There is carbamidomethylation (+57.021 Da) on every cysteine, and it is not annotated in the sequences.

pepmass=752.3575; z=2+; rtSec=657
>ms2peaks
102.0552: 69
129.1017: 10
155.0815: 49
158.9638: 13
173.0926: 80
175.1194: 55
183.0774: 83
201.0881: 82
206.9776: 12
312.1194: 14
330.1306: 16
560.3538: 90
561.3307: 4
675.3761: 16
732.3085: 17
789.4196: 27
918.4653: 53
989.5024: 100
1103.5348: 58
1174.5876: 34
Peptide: EAEANAENDKKER
Estimated probability: 0.99
Mods: none; Chemical formula: C59H98N20O26; Calculated mass: 1502.6961 Da; Mass error: +2.9 ppm; Explained intensity: 88%; Protein match: Chaperone protein DnaK (dnaK, A0AA87TFF2); Protein positions: 511-523; Precursor neutral mass: 1502.700 Da; Stretches of unproven order: E1-A2, K10-E12
Marked peaks:
102.0552 → a1
173.0926 → a2
175.1194 → y1
183.0774 → b2-H2O
201.0881 → b2
312.1194 → b3-H2O
330.1306 → b3
560.3538 → y4
675.3761 → y5
789.4196 → y6
918.4653 → y7
989.5024 → y8
1103.5348 → y9
1174.5876 → y10

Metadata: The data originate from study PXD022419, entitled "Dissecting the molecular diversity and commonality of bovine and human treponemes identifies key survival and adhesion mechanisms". Recorded for this sample: material: cell pellet. Enzyme used for proteolysis: trypsin. Instrument used: Q Exactive.